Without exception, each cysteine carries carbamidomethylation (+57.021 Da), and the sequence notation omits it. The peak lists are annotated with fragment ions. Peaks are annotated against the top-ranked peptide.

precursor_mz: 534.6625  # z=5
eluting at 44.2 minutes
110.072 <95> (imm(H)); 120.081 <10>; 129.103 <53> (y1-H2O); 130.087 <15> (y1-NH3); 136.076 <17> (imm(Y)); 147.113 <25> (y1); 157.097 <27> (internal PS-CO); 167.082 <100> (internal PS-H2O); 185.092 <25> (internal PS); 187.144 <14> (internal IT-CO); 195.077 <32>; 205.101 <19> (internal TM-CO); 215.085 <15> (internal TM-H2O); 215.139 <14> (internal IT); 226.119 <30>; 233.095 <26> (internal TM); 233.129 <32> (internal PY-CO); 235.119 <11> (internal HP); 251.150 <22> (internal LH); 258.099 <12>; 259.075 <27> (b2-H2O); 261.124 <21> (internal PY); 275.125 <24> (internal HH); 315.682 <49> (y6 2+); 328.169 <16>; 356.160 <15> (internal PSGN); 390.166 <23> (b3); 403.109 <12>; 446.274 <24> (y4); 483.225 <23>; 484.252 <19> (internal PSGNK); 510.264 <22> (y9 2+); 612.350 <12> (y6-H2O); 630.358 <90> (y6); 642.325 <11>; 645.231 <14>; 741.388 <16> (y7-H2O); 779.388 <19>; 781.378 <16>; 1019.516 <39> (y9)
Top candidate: EM(+15.99)ITMLHYDLLHHPYEPSGNKK
Confidence in the match: 0.55
Lower-ranked matches: EMITM(+15.99)LHYDLLHHPYEPSGNKK (confidence 0.05)
These differ only in where the modification sits.

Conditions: Sample: Homo sapiens. The digest was prepared with trypsin. Fragmentation mode: HCD.